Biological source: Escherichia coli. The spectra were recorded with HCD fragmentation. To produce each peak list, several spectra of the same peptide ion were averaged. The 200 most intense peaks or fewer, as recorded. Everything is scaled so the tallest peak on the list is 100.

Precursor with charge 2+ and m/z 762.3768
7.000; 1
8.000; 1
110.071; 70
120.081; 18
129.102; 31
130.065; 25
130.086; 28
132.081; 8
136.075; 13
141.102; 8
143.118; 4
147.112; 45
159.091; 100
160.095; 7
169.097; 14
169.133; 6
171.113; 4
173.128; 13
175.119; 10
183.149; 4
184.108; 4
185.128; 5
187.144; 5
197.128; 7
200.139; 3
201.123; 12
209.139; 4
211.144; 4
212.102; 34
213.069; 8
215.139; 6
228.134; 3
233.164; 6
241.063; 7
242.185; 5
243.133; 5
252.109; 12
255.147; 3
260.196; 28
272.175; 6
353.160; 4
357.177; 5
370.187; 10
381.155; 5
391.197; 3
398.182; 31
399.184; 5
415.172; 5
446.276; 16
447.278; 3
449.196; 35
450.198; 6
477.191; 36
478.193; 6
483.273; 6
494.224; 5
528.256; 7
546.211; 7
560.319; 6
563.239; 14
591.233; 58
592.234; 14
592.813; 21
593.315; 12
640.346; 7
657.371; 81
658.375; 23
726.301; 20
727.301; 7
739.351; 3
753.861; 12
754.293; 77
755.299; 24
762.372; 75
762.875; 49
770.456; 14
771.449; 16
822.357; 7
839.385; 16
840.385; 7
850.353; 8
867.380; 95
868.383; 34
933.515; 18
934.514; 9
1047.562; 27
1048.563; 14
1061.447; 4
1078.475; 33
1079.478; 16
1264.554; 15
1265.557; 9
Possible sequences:
#1 C[Pyro-carbamidomethyl]PVHNYIPNWLK | high
PTMs: cyclised carbamidomethylation on C1; Calculated monoisotopic mass: 1522.7391 Da
Peaks accounted for:
110.071: imm. H
129.102: y1-H2O
130.086: y1-NH3
136.075: imm. Y
147.112: y1
159.091: imm. W
160.095: imm. W 13C
169.133: internal PV-CO
183.149: internal IP-CO
184.108: internal PN-CO
197.128: internal PV
211.144: internal IP
212.102: internal PN
213.069: a2
241.063: b2
242.185: y2-H2O
252.109: internal HN
260.196: y2
391.197: internal NYI
398.182: internal PNW
399.184: internal PNW 13C
415.172: internal HNY
446.276: y3
447.278: y3 13C
449.196: a4
450.198: a4 13C
477.191: b4
478.193: b4 13C
528.256: internal HNYI
560.319: y4
563.239: a5
591.233: b5
592.234: b5 13C
592.813: y9 2+
593.315: y9 2+ 13C
640.346: y5-NH3
657.371: y5
658.375: y5 13C
726.301: a6
727.301: a6 13C
753.861: precursor-NH3 2+
754.293: b6
755.299: b6 13C
762.372: precursor 2+
762.875: precursor 2+ 13C
770.456: y6
839.385: a7
840.385: a7 13C
850.353: b7-NH3
867.380: b7
868.383: b7 13C
933.515: y7
934.514: y7 13C
1047.562: y8
1048.563: y8 13C
1061.447: b9-NH3
1078.475: b9
1079.478: b9 13C
1264.554: b10
1265.557: b10 13C